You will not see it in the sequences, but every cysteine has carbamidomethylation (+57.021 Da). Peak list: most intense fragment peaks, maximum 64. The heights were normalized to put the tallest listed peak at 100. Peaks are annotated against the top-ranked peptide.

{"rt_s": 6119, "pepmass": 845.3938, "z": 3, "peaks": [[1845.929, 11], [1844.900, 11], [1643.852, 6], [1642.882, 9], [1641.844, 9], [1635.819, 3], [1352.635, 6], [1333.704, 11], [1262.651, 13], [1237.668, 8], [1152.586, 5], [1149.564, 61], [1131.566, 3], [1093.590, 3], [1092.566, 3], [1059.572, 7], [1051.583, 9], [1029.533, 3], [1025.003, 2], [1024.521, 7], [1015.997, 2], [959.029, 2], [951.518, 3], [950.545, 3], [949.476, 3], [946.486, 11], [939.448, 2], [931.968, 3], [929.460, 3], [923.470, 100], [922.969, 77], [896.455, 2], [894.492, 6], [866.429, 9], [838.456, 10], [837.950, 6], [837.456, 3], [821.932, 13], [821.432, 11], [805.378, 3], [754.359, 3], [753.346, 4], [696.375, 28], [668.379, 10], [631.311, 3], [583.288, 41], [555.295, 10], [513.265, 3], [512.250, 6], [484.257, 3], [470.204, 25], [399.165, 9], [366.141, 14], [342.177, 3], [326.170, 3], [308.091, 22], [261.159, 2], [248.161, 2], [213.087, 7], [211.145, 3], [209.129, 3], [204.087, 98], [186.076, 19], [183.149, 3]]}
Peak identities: a2 at 183.149, ox HexNAc-H2O at 186.076, ox HexNAc at 204.087, b2 at 211.145, int PD at 213.087, y2 at 248.161, b3 at 326.170, ox HexHexNAc at 366.141, int PDW at 399.165, int PDWA at 470.204, a4 at 484.257, b4 at 512.250, a5 at 555.295, b5 at 583.288, a6 at 668.379, b6 at 696.375, Y0²⁺ at 821.432, Y0²⁺ iso1 at 821.932, Y1²⁺ at 922.969, Y1²⁺ iso1 at 923.470, y8-NH3 at 929.460, y8 at 946.486, Y2²⁺ at 1024.521, y9 at 1059.572, Y0 at 1641.844
Top candidate: IPDWALPLWGN[+892.3172]MTK, fairly confident, 90%
Modified residues: an N-glycan of composition HexNAc2Hex3 on N11; Explained intensity: 66%; Bonds covered: 6 of 13; Measured neutral mass: 2533.160 Da; Residues the ladder does not order: I1-P2, P7-M12, T13-K14

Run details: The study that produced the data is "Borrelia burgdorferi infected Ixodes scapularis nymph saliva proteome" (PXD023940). Saliva collected into 2% pilocarpine-PBS; about 2 µg protein digested in-solution with trypsin in 2 M urea, reduced with TCEP, alkylated with iodoacetamide; nanoflow LC-MS/MS on a Q Exactive; spectral counting (NSAF). Conditions of this sample: organism: Ixodes scapularis; material: saliva. Digest: trypsin. The mass spectrometer was Q Exactive.